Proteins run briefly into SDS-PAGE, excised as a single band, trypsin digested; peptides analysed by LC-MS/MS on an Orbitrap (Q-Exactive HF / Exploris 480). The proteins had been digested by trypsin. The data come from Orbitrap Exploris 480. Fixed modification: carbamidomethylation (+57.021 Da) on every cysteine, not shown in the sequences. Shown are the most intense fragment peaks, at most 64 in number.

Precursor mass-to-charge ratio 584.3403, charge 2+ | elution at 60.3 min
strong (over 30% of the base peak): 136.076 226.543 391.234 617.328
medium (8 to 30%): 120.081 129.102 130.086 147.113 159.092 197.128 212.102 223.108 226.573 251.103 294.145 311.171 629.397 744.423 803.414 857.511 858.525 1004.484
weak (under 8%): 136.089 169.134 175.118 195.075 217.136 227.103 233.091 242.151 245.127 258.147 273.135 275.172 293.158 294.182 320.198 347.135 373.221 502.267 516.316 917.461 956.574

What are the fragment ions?
129.102 is y1-H2O; 130.086 is y1-NH3; 147.113 is y1; 195.075 is b2-NH3; 212.102 is b2; 242.151 is int(IGA); 258.147 is y2-NH3; 275.172 is y2; 293.158 is b3-H2O; 294.145 is b3-NH3; 311.171 is b3; 516.316 is y5; 629.397 is y6; 744.423 is y7; 857.511 is y8; 956.574 is y9

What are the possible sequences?
NPVIDIGALQK
How sure: firm, 99%
Likely co-fragmented peptide: YSNWPEPFK, 2+, precursor 584.28. Ions: 251.103 is b2; 294.182 is y2; 391.234 is y3; 617.328 is y5; 803.414 is y6; 1004.484 is y8